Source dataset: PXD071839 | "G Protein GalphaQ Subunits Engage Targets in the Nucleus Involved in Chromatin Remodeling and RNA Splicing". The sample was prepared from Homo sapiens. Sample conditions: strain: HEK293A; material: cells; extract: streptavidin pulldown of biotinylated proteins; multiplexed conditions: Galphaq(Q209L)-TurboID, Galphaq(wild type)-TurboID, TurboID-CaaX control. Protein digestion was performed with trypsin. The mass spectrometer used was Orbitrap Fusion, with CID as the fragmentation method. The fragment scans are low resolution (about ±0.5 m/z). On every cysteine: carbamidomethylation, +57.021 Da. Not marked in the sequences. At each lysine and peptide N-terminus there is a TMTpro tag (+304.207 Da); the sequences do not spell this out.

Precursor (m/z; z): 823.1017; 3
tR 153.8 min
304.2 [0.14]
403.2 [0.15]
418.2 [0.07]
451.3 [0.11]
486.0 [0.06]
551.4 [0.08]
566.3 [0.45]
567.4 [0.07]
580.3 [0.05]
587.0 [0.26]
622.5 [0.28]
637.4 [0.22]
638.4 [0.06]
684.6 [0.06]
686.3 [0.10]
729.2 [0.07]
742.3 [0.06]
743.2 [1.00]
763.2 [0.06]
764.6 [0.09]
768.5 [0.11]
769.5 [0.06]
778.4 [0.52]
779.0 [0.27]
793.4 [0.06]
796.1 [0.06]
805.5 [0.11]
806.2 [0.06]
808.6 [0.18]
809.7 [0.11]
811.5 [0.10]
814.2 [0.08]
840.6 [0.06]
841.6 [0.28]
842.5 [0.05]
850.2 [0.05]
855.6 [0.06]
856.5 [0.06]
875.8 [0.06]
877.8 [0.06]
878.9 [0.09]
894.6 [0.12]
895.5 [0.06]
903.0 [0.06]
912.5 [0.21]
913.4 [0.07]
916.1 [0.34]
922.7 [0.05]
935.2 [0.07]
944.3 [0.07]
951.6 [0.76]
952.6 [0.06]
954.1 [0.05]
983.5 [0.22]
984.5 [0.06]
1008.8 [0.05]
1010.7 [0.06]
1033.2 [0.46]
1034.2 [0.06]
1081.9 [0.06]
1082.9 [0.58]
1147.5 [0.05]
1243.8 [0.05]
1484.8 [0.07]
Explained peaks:
- 304.2: y2 +ER
- 403.2: y3 +V
- 566.3: y4 +Y
- 637.4: y5 +A
- 768.5: y6 +M
- 912.5: y8 +SG
- 983.5: y9 +A
- 418.2: b1 +L
- 855.6: b5
- 587.0: b8^2 +DMA
- 1243.8: b9 +A
- 622.5: b9^2
- 686.3: b10^2 +Q
- 1484.8: b11 +I
- 743.2: b11^2
- 778.4: b12^2 +A
- 916.1: b15^2 +SGM
- 951.6: b16^2 +A
- 1033.2: b17^2 +Y
- 1082.9: b18^2 +V
- 841.6: b14-18^2
- 567.4: y4 M+1
- 638.4: y5 M+1
- 913.4: y8 M+1
- 984.5: y9 M+1
Top candidate: LPQLVDMAAQIASGMAYVER
Probability correct: 99%
Monoisotopic mass: 2466.2935 Da
Error: -4.2 ppm
Explained intensity: 69%
Cleavages seen: 12 of 19
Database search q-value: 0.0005
From protein: Proto-oncogene tyrosine-protein kinase Src (SRC, P12931)
Protein positions: 363-382
Protein's organism: Homo sapiens
Order not shown by the fragments: P2-V5, D6-A8, S13-G14, E19-R20